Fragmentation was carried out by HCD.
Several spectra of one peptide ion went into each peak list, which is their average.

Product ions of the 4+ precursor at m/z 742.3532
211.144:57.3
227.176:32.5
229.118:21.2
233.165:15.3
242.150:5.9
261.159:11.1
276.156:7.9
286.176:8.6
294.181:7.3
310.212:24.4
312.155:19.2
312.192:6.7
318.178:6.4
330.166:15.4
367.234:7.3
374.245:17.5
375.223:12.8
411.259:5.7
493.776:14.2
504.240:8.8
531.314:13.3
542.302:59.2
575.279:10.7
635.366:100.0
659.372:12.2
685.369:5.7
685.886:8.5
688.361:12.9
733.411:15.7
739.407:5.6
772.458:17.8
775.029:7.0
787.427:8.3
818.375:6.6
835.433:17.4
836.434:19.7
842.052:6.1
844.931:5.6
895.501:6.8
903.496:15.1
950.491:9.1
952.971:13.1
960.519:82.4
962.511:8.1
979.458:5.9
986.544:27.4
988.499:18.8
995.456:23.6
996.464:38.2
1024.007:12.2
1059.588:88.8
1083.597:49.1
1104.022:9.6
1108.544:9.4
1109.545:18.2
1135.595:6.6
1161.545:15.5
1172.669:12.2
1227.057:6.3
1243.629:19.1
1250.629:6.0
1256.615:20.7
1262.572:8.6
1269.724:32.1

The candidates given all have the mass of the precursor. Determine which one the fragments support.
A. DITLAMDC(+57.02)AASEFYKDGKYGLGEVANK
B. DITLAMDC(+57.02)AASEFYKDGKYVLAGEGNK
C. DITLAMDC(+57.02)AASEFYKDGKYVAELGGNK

Option B, DITLAMDC(+57.02)AASEFYKDGKYVLAGEGNK. The b and y ion matches total 17 for A, 21 for B and 19 for C.

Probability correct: 99%
Ions assigned: 261.159 -> y2 +NK | 318.178 -> y3 +G | 504.240 -> y5 +GE | 575.279 -> y6 +A | 688.361 -> y7 +L | 787.427 -> y8 +V | 950.491 -> y9 +Y | 1135.595 -> y11 +GK | 1250.629 -> y12 +D | 844.931 -> y15(2+) +FYK | 952.971 -> y17(2+) +SE | 988.499 -> y18(2+) +A | 1024.007 -> y19(2+) +A | 1104.022 -> y20(2+) +C(+57.02) | 1161.545 -> y21(2+) +D | 1227.057 -> y22(2+) +M | 818.375 -> y22(3+) | 1262.572 -> y23(2+) +A | 842.052 -> y23(3+) | 229.118 -> b2 +DI | 330.166 -> b3 +T | 836.434 -> y15-NH3(2+) | 312.155 -> b3-H2O | 242.150 -> int. LAG | 286.176 -> int. TLA